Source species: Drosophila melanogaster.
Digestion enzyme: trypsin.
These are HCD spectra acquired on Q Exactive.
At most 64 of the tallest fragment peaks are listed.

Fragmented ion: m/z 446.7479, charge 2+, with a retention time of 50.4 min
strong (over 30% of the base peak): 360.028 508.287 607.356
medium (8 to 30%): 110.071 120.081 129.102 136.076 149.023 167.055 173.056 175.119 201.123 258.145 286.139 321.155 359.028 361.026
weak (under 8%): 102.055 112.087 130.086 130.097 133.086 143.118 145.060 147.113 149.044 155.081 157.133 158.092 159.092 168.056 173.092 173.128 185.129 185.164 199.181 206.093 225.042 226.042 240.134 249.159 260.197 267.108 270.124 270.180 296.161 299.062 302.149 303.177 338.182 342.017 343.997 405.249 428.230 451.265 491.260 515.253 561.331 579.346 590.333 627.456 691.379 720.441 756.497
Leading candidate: DGIVGLYR
Probability correct: 0.99
Modifications: none; Formula: C40H65N11O12; Calculated mass: 891.4814 Da; Bond coverage: 6 of 7; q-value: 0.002; Protein: ADP,ATP carrier protein (sesB, Q26365); Location: 182-189; Neutral mass: 891.481 Da
Marked peaks: 175.119 -> y1 +R, 338.182 -> y2 +Y, 451.265 -> y3 +L, 508.287 -> y4 +G, 607.356 -> y5 +V, 720.441 -> y6 +I, 173.056 -> b2 +DG, 286.139 -> b3 +I, 158.092 -> y1-NH3, 321.155 -> y2-NH3, 491.260 -> y4-NH3, 590.333 -> y5-NH3, 145.060 -> a2, 258.145 -> a3, 270.180 -> internal GIV, 112.087 -> immonium R-NH3, 136.076 -> immonium Y